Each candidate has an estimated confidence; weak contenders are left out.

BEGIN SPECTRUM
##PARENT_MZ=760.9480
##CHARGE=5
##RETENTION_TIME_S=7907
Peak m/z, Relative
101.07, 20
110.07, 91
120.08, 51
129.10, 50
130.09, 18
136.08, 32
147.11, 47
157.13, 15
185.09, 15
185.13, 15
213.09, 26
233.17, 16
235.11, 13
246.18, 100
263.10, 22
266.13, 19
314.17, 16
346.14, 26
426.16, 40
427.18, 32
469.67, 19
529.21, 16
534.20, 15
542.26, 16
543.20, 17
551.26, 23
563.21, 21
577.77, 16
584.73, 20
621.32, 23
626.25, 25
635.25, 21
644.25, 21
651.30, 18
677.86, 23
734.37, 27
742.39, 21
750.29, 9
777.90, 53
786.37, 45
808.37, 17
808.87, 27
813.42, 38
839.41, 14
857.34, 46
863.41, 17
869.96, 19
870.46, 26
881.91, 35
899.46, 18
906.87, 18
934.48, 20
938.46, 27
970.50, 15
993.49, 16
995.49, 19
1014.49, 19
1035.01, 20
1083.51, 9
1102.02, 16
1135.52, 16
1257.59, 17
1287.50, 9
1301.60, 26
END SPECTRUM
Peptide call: HQC(+57.02)HQC(+57.02)SFTTPDVDVLLFHYESVHESQASDVK
Probability correct: 99%
Other candidates: none
Modified residues: carbamidomethylation on C3 and carbamidomethylation on C6
Formula: C164H242N46O55S2
Bonds covered: 18 of 31
From protein: Zinc finger transcription factor Trps1 (TRPS1, Q9UHF7)
Species: Homo sapiens
Order taken from the database: H1-Q2, C6-S7, P11-D12, H19-H24, S26-D30
What each peak is: imm(Q) (101.07), imm(H) (110.07), imm(F) (120.08), y1-H2O (129.10), y1-NH3 (130.09), imm(Y) (136.08), y1 (147.11), int(PD-CO) (185.09), int(PD) (213.09), int(SF) (235.11), y2 (246.18), b2 (266.13), int(VDV) (314.17), b5++ (346.14), b3 (426.16), int(PDVD) (427.18), b7++ (469.67), b8-H2O++ (534.20), b8++ (543.20), b4 (563.21), b9-H2O++ (584.73), b10-H2O++ (635.25), b10++ (644.25), y7 (734.37), b12++ (750.29), y14++ (808.37), y14++ M+1 (808.87), b14++ (857.34), y8 (863.41), y15++ (881.91), b15++ (906.87), y16++ (938.46), y19++ (1102.02), b10 (1287.50)

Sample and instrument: Sample origin: Homo sapiens. The sample: material: cell line. The protease here was trypsin. MS2 fragmentation method: HCD.